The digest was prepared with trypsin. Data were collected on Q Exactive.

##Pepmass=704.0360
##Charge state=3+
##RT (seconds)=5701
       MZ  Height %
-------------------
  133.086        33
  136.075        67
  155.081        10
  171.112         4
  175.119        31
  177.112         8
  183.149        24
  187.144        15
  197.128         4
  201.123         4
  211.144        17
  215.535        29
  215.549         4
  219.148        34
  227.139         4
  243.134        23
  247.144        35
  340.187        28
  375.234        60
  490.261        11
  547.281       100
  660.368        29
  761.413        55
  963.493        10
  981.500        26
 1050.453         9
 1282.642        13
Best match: FVIEPLEPGFGYTLGN[Deamidated]SLR [0.50]; alternatively FVLEPLEPGFGYTLGN[Deamidated]SLR [0.50]
Assigned peaks for the first candidate: 136.075: imm. Y; 155.081: internal-PG; 171.112: internal-LG; 175.119: y1; 183.149: internal-PL-28; 201.123: internal-SL; 211.144: internal-PL; 219.148: a2; 243.134: internal-IE; 247.144: b2; 340.187: internal-IEP; 375.234: y3; 490.261: y4; 547.281: y5; 660.368: y6; 761.413: y7; 963.493: y9-18; 981.500: y9; 1282.642: y12